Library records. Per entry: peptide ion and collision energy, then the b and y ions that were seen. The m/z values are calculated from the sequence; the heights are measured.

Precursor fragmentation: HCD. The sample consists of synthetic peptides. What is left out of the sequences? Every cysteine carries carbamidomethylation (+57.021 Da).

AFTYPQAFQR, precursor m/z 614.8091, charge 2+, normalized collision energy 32
175.12	4	y1
219.11	22	b2
303.18	1	y2
320.16	17	b3
373.70	25	y6++
450.25	3	y3
455.23	4	y7++
483.22	1	b4
521.28	7	y4
649.34	7	y5
746.39	100	y6
909.46	16	y7
1010.51	22	y8

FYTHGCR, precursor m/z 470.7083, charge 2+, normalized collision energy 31
175.12	53	y1
265.12	54	y4++
311.14	18	b2
315.64	42	y5++
392.17	57	y3
397.17	26	y6++
529.23	60	y4
630.28	100	y5
793.34	18	y6

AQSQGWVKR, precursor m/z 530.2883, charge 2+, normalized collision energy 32
175.12	32	y1
200.10	49	b2
287.14	10	b3
303.21	6	y2
402.28	15	y3
430.74	16	y7++
494.77	9	y8++
588.36	7	y4
645.38	58	y5
658.29	5	b6
773.44	32	y6
860.47	100	y7

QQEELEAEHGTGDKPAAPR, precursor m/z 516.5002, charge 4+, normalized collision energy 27
175.12	4	y1
256.15	78	y5++
257.12	5	b2
272.17	3	y2
320.20	9	y6++
343.21	8	y3
369.53	12	y11+++
406.22	3	y8++
412.54	7	y12+++
414.25	16	y4
436.22	52	y13+++
479.24	71	y14+++
485.26	21	y10++
511.30	43	y5
516.93	100	y15+++
553.79	23	y11++
559.94	38	y16+++
602.96	51	y17+++
618.31	8	y12++
645.64	4	y18+++
653.83	21	y13++
718.35	29	y14++
774.89	6	y15++

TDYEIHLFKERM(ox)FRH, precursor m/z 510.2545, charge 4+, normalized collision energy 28
156.08	9	y1
217.08	24	b2
380.15	1	b3
381.70	1	y5++
389.53	1	y8+++
427.23	2	y9+++
446.22	1	y6++
472.92	8	y10+++
509.19	1	b4
510.25	21	b8++
510.26	21	y7++
510.61	19	y11+++
553.62	13	y12+++
583.80	7	y8++
607.98	100	y13+++
622.27	1	b5
628.31	1	b14+++
640.34	14	y9++
646.32	51	y14+++
708.87	10	y10++
759.33	1	b6
765.41	5	y11++
829.93	2	y12++

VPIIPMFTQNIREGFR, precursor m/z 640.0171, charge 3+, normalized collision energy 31
175.12	2	y1
197.13	8	b2
254.63	1	y4++
310.21	10	b3
379.21	1	y3
423.30	5	b4
508.25	1	y4
560.80	1	y9++
634.33	3	y10++
699.85	2	y11++
748.38	100	y12++
804.92	20	y13++
861.46	15	y14++
909.99	5	y15++

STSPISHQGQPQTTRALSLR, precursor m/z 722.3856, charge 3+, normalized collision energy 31
175.12	13	y1
189.09	11	b2
276.12	3	b3
373.17	6	b4
375.24	2	y3
459.28	3	y8++
486.26	4	b5
488.32	2	y4
559.36	2	y5
571.84	25	y10++
573.29	2	b6
635.86	6	y11++
664.38	68	y12++
728.40	82	y13++
796.93	69	y14++
838.41	7	b8
839.42	3	b16++
840.45	100	y15++
895.96	1	b17++
896.99	22	y16++
945.52	56	y17++
989.03	23	y18++
996.02	2	b19++
1023.49	6	b10
1039.56	2	y19++

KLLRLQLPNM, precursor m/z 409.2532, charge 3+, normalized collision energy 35
150.06	100	y1
242.19	6	b2
264.10	6	y2
312.73	8	b5++
355.27	3	b3
361.15	4	y3
376.76	60	b6++
433.30	98	b7++
481.83	29	b8++
538.85	13	b9++
715.38	2	y6
752.51	52	b6
865.60	67	b7

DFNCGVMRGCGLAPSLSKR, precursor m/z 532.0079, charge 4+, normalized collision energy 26
175.12	16	y1
263.10	24	b2
344.21	41	y6++
377.15	6	b3
379.73	7	y7++
434.58	6	y12+++
478.26	25	y13+++
511.28	11	y14+++
530.29	52	y15+++
573.31	10	y11++
583.63	53	y16+++
590.36	5	y5
621.64	100	y17+++
651.36	10	y12++
687.41	39	y6
716.88	7	y13++
794.92	21	y15++